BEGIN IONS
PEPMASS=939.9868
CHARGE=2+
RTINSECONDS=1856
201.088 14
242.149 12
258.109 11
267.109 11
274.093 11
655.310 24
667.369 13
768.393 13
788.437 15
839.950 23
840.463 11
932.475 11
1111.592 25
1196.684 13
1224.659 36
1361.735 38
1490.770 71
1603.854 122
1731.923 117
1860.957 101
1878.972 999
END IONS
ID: AELQEGARQKLHELQE (0.90)
Mods: none
Theoretical neutral mass: 1877.9595 Da
Matched intensity: 86%
Bond coverage: 7 of 15
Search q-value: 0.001
Organism: Homo sapiens
Measured neutral mass: 1877.959 Da
Stretches of unproven order: A1-E2, L3-K10
Peak labels: 655.310 (y5); 768.393 (y6 +L); 839.950 (y14++); 201.088 (b2 +AE); 1111.592 (b10); 1361.735 (b12 +LH); 1490.770 (b13 +E); 1603.854 (b14 +L); 1731.923 (b15 +Q); 258.109 (y2-H2O); 1878.972 (precursor)

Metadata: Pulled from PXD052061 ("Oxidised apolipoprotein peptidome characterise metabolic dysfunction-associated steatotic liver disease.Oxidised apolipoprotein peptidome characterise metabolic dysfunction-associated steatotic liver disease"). Sample organism: Homo sapiens. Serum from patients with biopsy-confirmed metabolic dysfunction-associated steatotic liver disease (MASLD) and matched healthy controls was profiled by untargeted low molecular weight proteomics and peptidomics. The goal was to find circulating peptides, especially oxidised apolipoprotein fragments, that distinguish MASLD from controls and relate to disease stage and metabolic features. No protease was used to prepare these peptides. Acquisition was done on Q Exactive.